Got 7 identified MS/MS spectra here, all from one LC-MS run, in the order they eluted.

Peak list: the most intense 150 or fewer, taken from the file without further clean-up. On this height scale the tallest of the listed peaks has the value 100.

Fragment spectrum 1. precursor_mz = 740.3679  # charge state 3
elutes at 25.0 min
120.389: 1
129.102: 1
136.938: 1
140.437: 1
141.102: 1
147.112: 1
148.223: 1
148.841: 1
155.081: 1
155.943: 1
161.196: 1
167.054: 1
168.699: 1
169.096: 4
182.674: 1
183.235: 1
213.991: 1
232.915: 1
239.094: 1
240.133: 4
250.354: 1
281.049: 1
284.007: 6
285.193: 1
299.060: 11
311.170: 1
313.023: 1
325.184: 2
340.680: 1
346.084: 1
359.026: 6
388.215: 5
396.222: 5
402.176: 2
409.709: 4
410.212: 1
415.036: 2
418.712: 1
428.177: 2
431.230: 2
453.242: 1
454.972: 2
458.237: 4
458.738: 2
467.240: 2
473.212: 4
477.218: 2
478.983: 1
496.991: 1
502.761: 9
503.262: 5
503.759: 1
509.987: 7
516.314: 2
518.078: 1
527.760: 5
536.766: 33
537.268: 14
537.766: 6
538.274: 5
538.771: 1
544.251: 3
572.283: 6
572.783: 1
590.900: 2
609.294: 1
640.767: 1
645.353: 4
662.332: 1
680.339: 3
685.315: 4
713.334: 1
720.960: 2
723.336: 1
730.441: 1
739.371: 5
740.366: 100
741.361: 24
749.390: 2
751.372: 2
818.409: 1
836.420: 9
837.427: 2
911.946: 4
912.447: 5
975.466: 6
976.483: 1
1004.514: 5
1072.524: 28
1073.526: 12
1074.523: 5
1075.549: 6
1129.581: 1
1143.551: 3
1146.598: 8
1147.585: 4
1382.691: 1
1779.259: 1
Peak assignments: 147.112 y1 +K, 388.215 y4 +PSG, 516.314 y5 +K, 645.353 y6 +E, 975.466 y10, 1072.524 y11 +P, 536.766 y11++, 1143.551 y12 +A, 572.283 y12++, 1382.691 y15 +PAA, 911.946 y19++, 169.096 b2 +AP, 396.222 b4 +VQ, 749.390 b7 +PQQ, 836.420 b8 +S, 1004.514 b10 +PA, 1075.549 b11 +A, 1146.598 b12 +A, 129.102 y1-H2O, 527.760 y11-H2O++, 818.409 b8-H2O, 141.102 a2, 155.081 int. PG, 240.133 int. PAA, 311.170 int. PAAA, 325.184 int. PVQ, 428.177 int. PGGTD, 453.242 int. VQPQ, 609.294 int. PQQSPA, 537.268 y11++ M+1, 537.766 y11++ M+2, 572.783 y12++ M+1, 837.427 b8 M+1, 912.447 y19++ M+1, 1073.526 y11 M+1, 1074.523 y11 M+2
Suggested sequence: APVQPQQSPAAAPGGTDEKPSGK picked at isotope +1 (0.90)
Elemental formula: C94H152N28O34; Neutral mass: 2218.082 Da (M+1 peak)

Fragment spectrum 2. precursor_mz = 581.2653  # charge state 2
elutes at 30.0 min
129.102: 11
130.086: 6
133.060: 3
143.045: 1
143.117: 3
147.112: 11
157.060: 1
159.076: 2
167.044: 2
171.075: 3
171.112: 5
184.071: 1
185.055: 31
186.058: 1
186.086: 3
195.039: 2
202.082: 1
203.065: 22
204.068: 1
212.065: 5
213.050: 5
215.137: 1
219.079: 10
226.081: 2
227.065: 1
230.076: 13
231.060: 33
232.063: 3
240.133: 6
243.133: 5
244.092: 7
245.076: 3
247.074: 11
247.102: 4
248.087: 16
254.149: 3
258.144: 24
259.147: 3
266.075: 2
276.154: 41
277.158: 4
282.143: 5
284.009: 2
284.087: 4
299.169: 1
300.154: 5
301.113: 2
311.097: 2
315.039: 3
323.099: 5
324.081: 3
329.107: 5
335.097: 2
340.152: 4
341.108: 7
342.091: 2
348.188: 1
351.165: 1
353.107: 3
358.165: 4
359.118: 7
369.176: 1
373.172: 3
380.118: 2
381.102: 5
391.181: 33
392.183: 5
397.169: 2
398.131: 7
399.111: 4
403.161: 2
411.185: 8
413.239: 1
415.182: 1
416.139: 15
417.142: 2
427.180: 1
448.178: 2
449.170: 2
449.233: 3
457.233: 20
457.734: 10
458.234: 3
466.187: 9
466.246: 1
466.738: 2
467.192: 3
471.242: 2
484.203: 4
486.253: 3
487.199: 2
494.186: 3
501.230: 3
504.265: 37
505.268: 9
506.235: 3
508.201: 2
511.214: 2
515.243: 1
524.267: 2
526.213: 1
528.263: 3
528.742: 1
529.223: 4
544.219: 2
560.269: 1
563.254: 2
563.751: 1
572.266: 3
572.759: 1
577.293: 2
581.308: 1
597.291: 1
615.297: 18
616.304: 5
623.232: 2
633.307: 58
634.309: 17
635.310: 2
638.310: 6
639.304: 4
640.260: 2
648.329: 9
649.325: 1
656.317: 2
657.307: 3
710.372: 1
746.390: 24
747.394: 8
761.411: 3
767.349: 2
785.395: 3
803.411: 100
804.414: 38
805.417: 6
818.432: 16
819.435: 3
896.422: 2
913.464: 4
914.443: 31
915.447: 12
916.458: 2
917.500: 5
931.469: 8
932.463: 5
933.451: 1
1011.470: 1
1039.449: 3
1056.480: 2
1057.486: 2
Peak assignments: 147.112 y1 +K, 276.154 y2 +E, 391.181 y3 +D, 504.265 y4 +L, 633.307 y5 +E, 746.390 y6 +L, 803.411 y7 +G, 931.469 y8 +Q, 231.060 b2 +DN[Deamidated], 359.118 b3 +Q, 416.139 b4 +G, 529.223 b5 +L, 129.102 y1-H2O, 130.086 y1-NH3, 258.144 y2-H2O, 373.172 y3-H2O, 486.253 y4-H2O, 615.297 y5-H2O, 785.395 y7-H2O, 913.464 y8-H2O, 914.443 y8-NH3, 457.233 y8-H2O++, 515.243 y9-NH3++, 213.050 b2-H2O, 341.108 b3-H2O, 342.091 b3-NH3, 398.131 b4-H2O, 399.111 b4-NH3, 511.214 b5-H2O, 640.260 b6-H2O, 203.065 a2, 501.230 a5, 143.117 int. GL-CO, 171.112 int. GL, 186.086 int. QG, 215.137 int. LE-CO, 227.065 int. DE-H2O, 243.133 int. LE, 244.092 int. N[Deamidated]Q, 245.076 int. DE, 282.143 int. GLE-H2O, 299.169 int. QGL, 300.154 int. GLE, 301.113 int. N[Deamidated]QG, 413.239 int. GLEL, 471.242 int. LELD, 487.199 int. ELDE, 204.068 a2 M+1, 232.063 b2 M+1, 259.147 y2-H2O M+1, 277.158 y2 M+1, 392.183 y3 M+1, 417.142 b4 M+1, 457.734 y8-H2O++ M+1, 458.234 y8-H2O++ M+2, 505.268 y4 M+1, 616.304 y5-H2O M+1, 634.309 y5 M+1, 635.310 y5 M+2, 747.394 y6 M+1, 804.414 y7 M+1, 805.417 y7 M+2, 915.447 y8-NH3 M+1, 916.458 y8-NH3 M+2
Suggested sequence: DN[Deamidated]QGLELDEK (0.98)
Elemental formula: C47H76N12O22; Neutral mass: 1160.516 Da

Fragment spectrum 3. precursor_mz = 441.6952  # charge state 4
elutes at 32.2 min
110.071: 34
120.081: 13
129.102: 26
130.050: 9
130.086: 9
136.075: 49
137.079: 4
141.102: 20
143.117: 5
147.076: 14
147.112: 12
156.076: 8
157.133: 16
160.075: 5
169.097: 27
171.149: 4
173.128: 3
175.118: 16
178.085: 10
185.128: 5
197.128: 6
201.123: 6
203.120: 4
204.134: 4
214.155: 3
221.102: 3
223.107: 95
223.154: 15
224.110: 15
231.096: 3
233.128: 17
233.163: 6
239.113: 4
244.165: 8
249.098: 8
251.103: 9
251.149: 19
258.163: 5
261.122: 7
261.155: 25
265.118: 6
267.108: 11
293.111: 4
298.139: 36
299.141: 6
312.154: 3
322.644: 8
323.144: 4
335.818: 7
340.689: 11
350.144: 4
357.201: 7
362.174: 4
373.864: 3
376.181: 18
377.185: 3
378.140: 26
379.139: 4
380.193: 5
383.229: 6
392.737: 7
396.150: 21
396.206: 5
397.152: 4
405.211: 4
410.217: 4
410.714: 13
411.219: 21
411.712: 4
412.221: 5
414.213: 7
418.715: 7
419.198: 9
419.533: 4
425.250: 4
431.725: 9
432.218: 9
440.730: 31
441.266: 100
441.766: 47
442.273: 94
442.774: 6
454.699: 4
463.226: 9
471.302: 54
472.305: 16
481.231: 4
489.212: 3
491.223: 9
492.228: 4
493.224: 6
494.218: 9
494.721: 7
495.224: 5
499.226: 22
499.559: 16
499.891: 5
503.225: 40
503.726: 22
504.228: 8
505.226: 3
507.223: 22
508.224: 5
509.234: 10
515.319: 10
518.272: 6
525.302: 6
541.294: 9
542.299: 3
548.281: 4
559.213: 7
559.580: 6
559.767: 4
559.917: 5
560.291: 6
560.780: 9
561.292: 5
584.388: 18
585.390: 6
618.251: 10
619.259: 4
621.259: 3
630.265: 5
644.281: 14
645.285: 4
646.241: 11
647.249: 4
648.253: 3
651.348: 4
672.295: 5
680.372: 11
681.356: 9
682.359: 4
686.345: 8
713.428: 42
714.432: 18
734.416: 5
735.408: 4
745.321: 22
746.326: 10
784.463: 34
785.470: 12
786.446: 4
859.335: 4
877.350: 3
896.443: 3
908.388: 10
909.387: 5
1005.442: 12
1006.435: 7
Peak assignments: 147.112 y1 +K, 204.134 y2 +G, 261.155 y3 +G, 376.181 y4 +N[Deamidated], 507.223 y5 +M, 644.281 y6 +H, 322.644 y6++, 745.321 y7 +T, 908.388 y8 +Y, 454.699 y8++, 1005.442 y9 +P, 503.225 y9++, 335.818 y9+++, 559.767 y10++ +I, 419.198 y11+++ +H, 559.580 y14+++ +YEE, 251.103 b2 +SY, 646.241 b5 +EEH, 129.102 y1-H2O, 130.086 y1-NH3, 494.218 y9-H2O++, 223.107 a2, 618.251 a5, 378.140 int. EEH-H2O, 380.193 int. EHI, 396.150 int. EEH, 499.226 int. PYTH, 509.234 int. EEHI, 559.213 int. YEEH, 630.265 int. PYTHM, 110.071 imm H, 136.075 imm Y, 137.079 imm Y M+1, 224.110 a2 M+1, 323.144 y6++ M+1, 377.185 y4 M+1, 397.152 int. EEH M+1, 419.533 y11+++ M+1, 494.721 y9-H2O++ M+1, 495.224 y9-H2O++ M+2, 503.726 y9++ M+1, 504.228 y9++ M+2, 508.224 y5 M+1, 559.917 y14+++ M+1, 619.259 a5 M+1, 645.285 y6 M+1, 647.249 b5 M+1, 648.253 b5 M+2, 746.326 y7 M+1, 909.387 y8 M+1
Suggested sequence: SYEEHIPYTHMN[Deamidated]GGK (0.99)
Elemental formula: C77H110N20O26S; Neutral mass: 1762.752 Da

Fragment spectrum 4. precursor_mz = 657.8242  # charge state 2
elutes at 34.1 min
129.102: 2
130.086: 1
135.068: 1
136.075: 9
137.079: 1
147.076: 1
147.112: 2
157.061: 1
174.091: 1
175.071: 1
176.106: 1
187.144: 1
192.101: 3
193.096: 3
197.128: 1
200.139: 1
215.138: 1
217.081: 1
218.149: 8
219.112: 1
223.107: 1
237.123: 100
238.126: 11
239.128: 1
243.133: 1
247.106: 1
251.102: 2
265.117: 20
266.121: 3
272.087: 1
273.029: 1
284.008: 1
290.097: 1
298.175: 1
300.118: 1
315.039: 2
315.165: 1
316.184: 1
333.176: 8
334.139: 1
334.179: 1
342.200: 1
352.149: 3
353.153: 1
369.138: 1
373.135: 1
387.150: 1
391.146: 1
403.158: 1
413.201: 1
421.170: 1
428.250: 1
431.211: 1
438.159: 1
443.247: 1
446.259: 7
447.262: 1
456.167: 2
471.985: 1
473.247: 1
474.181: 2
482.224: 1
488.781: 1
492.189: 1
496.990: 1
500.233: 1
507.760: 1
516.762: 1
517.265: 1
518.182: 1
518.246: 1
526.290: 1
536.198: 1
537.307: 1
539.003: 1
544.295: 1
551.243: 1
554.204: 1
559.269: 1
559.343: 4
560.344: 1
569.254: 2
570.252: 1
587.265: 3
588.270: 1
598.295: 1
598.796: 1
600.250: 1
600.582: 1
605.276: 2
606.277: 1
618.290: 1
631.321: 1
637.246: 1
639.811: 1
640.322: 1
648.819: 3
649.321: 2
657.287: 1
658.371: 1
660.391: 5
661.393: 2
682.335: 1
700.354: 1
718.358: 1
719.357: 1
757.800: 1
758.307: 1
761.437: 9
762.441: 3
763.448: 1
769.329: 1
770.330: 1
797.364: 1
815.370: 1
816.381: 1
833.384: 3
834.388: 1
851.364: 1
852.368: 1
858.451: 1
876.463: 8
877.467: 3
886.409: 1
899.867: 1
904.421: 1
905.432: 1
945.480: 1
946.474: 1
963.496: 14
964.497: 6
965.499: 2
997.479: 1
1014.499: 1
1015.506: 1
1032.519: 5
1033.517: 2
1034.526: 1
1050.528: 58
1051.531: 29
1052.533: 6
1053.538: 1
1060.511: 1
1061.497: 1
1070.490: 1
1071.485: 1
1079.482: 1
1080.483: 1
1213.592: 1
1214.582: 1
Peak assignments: 147.112 y1 +K, 218.149 y2 +A, 333.176 y3 +D, 446.259 y4 +L, 559.343 y5 +L, 660.391 y6 +T, 761.437 y7 +T, 876.463 y8 +N[Deamidated], 963.496 y9 +S, 1050.528 y10 +S, 1213.592 y11 +Y, 265.117 b2 +TY, 352.149 b3 +S, 554.204 b5 +SN[Deamidated], 129.102 y1-H2O, 130.086 y1-NH3, 200.139 y2-H2O, 315.165 y3-H2O, 428.250 y4-H2O, 858.451 y8-H2O, 945.480 y9-H2O, 473.247 y9-H2O++, 1032.519 y10-H2O, 516.762 y10-H2O++, 598.295 y11-H2O++, 247.106 b2-H2O, 334.139 b3-H2O, 421.170 b4-H2O, 536.198 b5-H2O, 637.246 b6-H2O, 852.368 b8-NH3, 1079.482 b10-H2O, 237.123 a2, 648.819 precursor-H2O++, 147.076 int. SS-CO, 157.061 int. SS-H2O, 175.071 int. SS, 187.144 int. TL-CO, 197.128 int. TL-H2O, 215.138 int. TL, 217.081 int. N[Deamidated]T, 223.107 int. YS-CO, 251.102 int. YS, 272.087 int. SSN[Deamidated]-H2O, 290.097 int. SSN[Deamidated], 298.175 int. TTL-H2O, 316.184 int. TTL, 342.200 int. LLD, 391.146 int. SSN[Deamidated]T, 431.211 int. N[Deamidated]TTL, 443.247 int. TLLD, 136.075 imm Y, 137.079 imm Y M+1, 238.126 a2 M+1, 239.128 a2 M+2, 266.121 b2 M+1, 334.179 y3 M+1, 353.153 b3 M+1, 447.262 y4 M+1, 517.265 y10-H2O++ M+1, 560.344 y5 M+1, 598.796 y11-H2O++ M+1, 649.321 precursor-H2O++ M+1, 661.393 y6 M+1, 762.441 y7 M+1, 763.448 y7 M+2, 877.467 y8 M+1, 964.497 y9 M+1, 965.499 y9 M+2, 1033.517 y10-H2O M+1, 1034.526 y10-H2O M+2, 1051.531 y10 M+1, 1052.533 y10 M+2, 1053.538 y10 M+3, 1080.483 b10-H2O M+1
Suggested sequence: TYSSN[Deamidated]TTLLDAK (0.99)
Elemental formula: C56H91N13O23; Neutral mass: 1313.634 Da

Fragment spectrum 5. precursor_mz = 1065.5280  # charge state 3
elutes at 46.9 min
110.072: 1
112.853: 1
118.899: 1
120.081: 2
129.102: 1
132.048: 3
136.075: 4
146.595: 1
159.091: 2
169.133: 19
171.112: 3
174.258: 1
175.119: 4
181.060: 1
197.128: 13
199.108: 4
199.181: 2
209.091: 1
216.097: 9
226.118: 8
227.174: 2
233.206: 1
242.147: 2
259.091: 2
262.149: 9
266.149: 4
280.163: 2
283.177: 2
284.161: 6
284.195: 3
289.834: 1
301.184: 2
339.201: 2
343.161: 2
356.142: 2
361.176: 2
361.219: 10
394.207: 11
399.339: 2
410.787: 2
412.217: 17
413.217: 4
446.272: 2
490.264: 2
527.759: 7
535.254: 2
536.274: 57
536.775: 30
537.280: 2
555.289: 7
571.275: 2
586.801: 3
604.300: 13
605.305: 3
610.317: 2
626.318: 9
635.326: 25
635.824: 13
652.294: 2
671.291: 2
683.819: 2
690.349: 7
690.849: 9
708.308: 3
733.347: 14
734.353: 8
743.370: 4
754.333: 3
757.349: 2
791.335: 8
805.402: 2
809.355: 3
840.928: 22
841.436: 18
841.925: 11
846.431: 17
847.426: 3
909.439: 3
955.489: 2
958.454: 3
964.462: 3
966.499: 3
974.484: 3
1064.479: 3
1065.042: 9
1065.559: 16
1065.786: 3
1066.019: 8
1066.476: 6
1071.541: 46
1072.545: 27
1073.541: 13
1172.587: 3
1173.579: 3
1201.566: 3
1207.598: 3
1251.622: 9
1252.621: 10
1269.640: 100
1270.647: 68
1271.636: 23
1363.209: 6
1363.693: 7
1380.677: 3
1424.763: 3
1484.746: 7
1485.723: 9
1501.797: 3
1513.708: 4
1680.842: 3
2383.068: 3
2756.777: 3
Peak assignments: 175.119 y1 +R, 262.149 y2 +S, 361.219 y3 +V, 490.264 y4 +E, 604.300 y5 +N, 733.347 y6 +E, 846.431 y7 +L, 974.484 y8 +Q, 536.274 y9++ +P, 1172.587 y10 +T, 586.801 y10++, 1269.640 y11 +P, 635.326 y11++, 1484.746 y13 +SQ, 1680.842 y15 +PV, 840.928 y15++, 1071.541 b9, 527.759 y9-NH3++, 1251.622 y11-H2O, 1252.621 y11-NH3, 626.318 y11-H2O++, 1380.677 y12-NH3, 690.349 y12-H2O++, 690.849 y12-NH3++, 169.133 int. PV-CO, 171.112 int. LG, 197.128 int. PV, 199.108 int. PT, 216.097 int. SQ, 226.118 int. QP, 259.091 int. EE, 266.149 int. PVS-H2O, 284.161 int. PVS, 339.201 int. PQL, 343.161 int. NEV, 356.142 int. EEP, 412.217 int. PVSQ, 610.317 int. PVSQPT, 159.091 imm W, 413.217 int. PVSQ M+1, 536.775 y9++ M+1, 537.280 y9++ M+2, 605.305 y5 M+1, 635.824 y11++ M+1, 734.353 y6 M+1, 841.436 y15++ M+1, 1072.545 b9 M+1, 1073.541 b9 M+2, 1270.647 y11 M+1
Suggested sequence: [Acetyl]-LLGAC[Carbamidomethyl]WTLNGQEEPVSQPTPQLENEVSR (0.90)
Elemental formula: C137H216N38O48S; Neutral mass: 3193.562 Da

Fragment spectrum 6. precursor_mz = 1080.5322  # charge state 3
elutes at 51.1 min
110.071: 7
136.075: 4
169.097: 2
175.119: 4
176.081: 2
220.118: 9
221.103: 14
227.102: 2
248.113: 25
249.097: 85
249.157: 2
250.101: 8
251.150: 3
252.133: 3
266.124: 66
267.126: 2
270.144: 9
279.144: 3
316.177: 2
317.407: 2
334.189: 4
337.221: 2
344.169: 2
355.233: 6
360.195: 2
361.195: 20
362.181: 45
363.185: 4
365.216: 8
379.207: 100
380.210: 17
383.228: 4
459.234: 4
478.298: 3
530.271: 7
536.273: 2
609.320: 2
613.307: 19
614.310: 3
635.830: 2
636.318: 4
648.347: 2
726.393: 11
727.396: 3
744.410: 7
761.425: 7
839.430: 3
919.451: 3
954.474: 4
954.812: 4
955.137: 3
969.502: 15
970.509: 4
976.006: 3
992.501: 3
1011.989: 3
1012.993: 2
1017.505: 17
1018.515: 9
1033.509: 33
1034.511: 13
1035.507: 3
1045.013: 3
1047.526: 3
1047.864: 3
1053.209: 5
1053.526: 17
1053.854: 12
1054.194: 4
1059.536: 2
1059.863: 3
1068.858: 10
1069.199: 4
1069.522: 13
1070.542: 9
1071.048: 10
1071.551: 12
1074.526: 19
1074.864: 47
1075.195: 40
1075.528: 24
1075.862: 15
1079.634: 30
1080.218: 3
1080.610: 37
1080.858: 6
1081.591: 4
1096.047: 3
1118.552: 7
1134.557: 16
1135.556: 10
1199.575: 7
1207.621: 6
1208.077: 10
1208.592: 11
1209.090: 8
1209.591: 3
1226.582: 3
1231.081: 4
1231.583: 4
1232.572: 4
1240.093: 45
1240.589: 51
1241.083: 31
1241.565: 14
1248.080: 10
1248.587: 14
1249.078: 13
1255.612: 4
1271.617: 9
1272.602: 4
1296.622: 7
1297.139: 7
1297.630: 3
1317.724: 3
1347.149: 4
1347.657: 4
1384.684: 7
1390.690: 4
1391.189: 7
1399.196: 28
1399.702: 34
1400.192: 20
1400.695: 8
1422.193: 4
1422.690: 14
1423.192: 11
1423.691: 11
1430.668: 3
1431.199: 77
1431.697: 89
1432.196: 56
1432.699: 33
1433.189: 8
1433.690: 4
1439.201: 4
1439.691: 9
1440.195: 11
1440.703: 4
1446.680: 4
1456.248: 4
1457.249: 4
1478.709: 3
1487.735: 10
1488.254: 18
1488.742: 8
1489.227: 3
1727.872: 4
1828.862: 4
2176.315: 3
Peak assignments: 175.119 y1 +R, 1033.509 y9, 1134.557 y10 +T, 1271.617 y11 +H, 636.318 y11++, 1384.684 y12 +L, 1011.989 y17++, 1240.093 y21++, 1296.622 y22++ +L, 1347.149 y23++ +T, 1431.199 y25++ +PA, 954.474 y25+++, 1487.735 y26++ +L, 266.124 b2 +QH, 379.207 b3 +L, 648.347 b6 +PAT, 761.425 b7 +L, 1118.552 b10 +PEM, 609.320 b11++ +V, 1053.526 b18++, 1207.621 y11-CH4SO, 1231.081 y21-H2O++, 1399.196 y25-CH4SO++, 1422.193 y25-H2O++, 1422.690 y25-NH3++, 248.113 b2-H2O, 249.097 b2-NH3, 361.195 b3-H2O, 362.181 b3-NH3, 459.234 b4-NH3, 530.271 b5-NH3, 744.410 b7-NH3, 969.502 b9-H2O, 635.830 b12-H2O++, 919.451 b16-H2O++, 976.006 b17-H2O++, 1045.013 b18-NH3++, 1074.526 precursor-H2O+++, 1074.864 precursor-NH3+++, 169.097 int. PA, 227.102 int. PE, 251.150 int. HL, 252.133 int. PAT-H2O, 270.144 int. PAT, 383.228 int. LPAT, 110.071 imm H, 136.075 imm Y, 250.101 b2-NH3 M+1, 267.126 b2 M+1, 363.185 b3-NH3 M+1, 380.210 b3 M+1, 954.812 y25+++ M+1, 970.509 b9-H2O M+1, 1034.511 y9 M+1, 1035.507 y9 M+2, 1075.195 precursor-NH3+++ M+1, 1075.528 precursor-NH3+++ M+2, 1075.862 precursor-NH3+++ M+3, 1135.556 y10 M+1, 1231.583 y21-H2O++ M+1, 1240.589 y21++ M+1, 1241.083 y21++ M+2, 1347.657 y23++ M+1, 1399.702 y25-CH4SO++ M+1, 1400.192 y25-CH4SO++ M+2, 1400.695 y25-CH4SO++ M+3, 1423.192 y25-NH3++ M+1, 1423.691 y25-NH3++ M+2, 1431.697 y25++ M+1, 1432.196 y25++ M+2, 1432.699 y25++ M+3
Suggested sequence: QHLPATLPEMVAFYQELHTPTQGQTM[Oxidation]VR (0.90)
Elemental formula: C143H223N39O43S2; Neutral mass: 3238.575 Da

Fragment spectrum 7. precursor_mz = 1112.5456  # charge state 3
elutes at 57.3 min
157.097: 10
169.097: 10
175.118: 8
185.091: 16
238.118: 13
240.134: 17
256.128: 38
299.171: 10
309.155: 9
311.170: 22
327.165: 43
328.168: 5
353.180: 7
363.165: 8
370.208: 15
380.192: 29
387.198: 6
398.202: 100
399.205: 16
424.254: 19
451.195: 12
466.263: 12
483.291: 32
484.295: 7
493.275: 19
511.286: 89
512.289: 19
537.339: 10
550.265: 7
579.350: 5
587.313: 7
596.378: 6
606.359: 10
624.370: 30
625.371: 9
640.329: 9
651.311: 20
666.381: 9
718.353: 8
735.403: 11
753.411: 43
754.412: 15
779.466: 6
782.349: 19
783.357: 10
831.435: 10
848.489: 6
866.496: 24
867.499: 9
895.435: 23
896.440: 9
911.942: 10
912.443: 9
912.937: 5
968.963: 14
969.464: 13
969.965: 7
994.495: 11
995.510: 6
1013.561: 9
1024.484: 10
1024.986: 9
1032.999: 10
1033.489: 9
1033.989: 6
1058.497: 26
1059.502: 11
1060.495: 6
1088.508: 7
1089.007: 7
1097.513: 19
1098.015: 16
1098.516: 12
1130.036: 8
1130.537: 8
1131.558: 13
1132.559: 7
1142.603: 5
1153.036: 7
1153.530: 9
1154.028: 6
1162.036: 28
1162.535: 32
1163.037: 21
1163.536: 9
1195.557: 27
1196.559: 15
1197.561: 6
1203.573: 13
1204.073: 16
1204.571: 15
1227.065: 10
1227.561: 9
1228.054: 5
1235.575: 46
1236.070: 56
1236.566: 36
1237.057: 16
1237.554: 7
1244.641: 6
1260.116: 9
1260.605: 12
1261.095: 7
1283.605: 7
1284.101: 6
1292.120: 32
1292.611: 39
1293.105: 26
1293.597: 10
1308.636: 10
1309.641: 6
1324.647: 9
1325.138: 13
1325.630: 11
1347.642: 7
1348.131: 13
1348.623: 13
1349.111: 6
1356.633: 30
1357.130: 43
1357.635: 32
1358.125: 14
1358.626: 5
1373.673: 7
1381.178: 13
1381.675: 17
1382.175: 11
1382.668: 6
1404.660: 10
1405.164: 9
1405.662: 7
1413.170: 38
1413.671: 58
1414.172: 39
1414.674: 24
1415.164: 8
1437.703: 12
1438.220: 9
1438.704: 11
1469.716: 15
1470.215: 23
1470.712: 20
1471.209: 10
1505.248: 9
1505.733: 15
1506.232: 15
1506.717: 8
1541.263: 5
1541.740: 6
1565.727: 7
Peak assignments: 175.118 y1 +R, 451.195 y3 +M[Oxidation]E, 550.265 y4 +V, 651.311 y5 +T, 782.349 y6 +M, 895.435 y7 +L, 1058.497 y8 +Y, 1195.557 y9 +H, 1308.636 y10 +L, 1565.727 y12 +QE, 911.942 y15++ +GSL, 968.963 y16++ +N, 1032.999 y17++ +Q, 1097.513 y18++ +E, 1162.036 y19++ +E, 1235.575 y20++ +F, 1292.120 y21++ +L, 1356.633 y22++ +E, 1413.170 y23++ +L, 1469.716 y24++ +I, 185.091 b2 +SP, 256.128 b3 +A, 327.165 b4 +A, 398.202 b5 +A, 511.286 b6 +I, 624.370 b7 +L, 753.411 b8 +E, 866.496 b9 +L, 1013.561 b10 +F, 1142.603 b11 +E, 387.198 y3-CH4SO, 587.313 y5-CH4SO, 718.353 y6-CH4SO, 831.435 y7-CH4SO, 994.495 y8-CH4SO, 1131.558 y9-CH4SO, 1244.641 y10-CH4SO, 1024.484 y17-NH3++, 1088.508 y18-H2O++, 1130.036 y19-CH4SO++, 1153.036 y19-H2O++, 1203.573 y20-CH4SO++, 1227.065 y20-NH3++, 1260.116 y21-CH4SO++, 1283.605 y21-NH3++, 1381.178 y23-CH4SO++, 1404.660 y23-NH3++, 238.118 b3-H2O, 309.155 b4-H2O, 380.192 b5-H2O, 493.275 b6-H2O, 606.359 b7-H2O, 735.403 b8-H2O, 848.489 b9-H2O, 157.097 a2, 299.171 a4, 370.208 a5, 483.291 a6, 596.378 a7, 169.097 int. PA, 240.134 int. PAA, 311.170 int. PAAA, 424.254 int. PAAAI, 537.339 int. PAAAIL, 328.168 b4 M+1, 399.205 b5 M+1, 484.295 a6 M+1, 512.289 b6 M+1, 625.371 b7 M+1, 754.412 b8 M+1, 783.357 y6 M+1, 867.499 b9 M+1, 896.440 y7 M+1, 912.443 y15++ M+1, 912.937 y15++ M+2, 969.464 y16++ M+1, 969.965 y16++ M+2, 1024.986 y17-NH3++ M+1, 1059.502 y8 M+1, 1089.007 y18-H2O++ M+1, 1098.015 y18++ M+1, 1098.516 y18++ M+2, 1130.537 y19-CH4SO++ M+1, 1132.559 y9-CH4SO M+1, 1153.530 y19-H2O++ M+1, 1154.028 y19-H2O++ M+2, 1162.535 y19++ M+1, 1163.037 y19++ M+2, 1163.536 y19++ M+3, 1196.559 y9 M+1, 1197.561 y9 M+2, 1204.073 y20-CH4SO++ M+1, 1204.571 y20-CH4SO++ M+2, 1227.561 y20-NH3++ M+1, 1228.054 y20-NH3++ M+2, 1236.070 y20++ M+1, 1236.566 y20++ M+2, 1237.057 y20++ M+3, 1284.101 y21-NH3++ M+1, 1292.611 y21++ M+1, 1293.105 y21++ M+2, 1293.597 y21++ M+3, 1309.641 y10 M+1, 1357.130 y22++ M+1, 1357.635 y22++ M+2, 1358.125 y22++ M+3, 1381.675 y23-CH4SO++ M+1, 1382.175 y23-CH4SO++ M+2, 1382.668 y23-CH4SO++ M+3, 1405.164 y23-NH3++ M+1, 1405.662 y23-NH3++ M+2, 1413.671 y23++ M+1, 1414.172 y23++ M+2, 1414.674 y23++ M+3, 1470.215 y24++ M+1, 1470.712 y24++ M+2, 1471.209 y24++ M+3
Suggested sequence: SPAAAILELFEEQNGSLQELHYLMTVM[Oxidation]ER (0.99)
Elemental formula: C146H231N37O48S2; Neutral mass: 3334.615 Da

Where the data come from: Sample source (organism): Homo sapiens. The peptides come from proteins digested with trypsin. Fragmentation = HCD.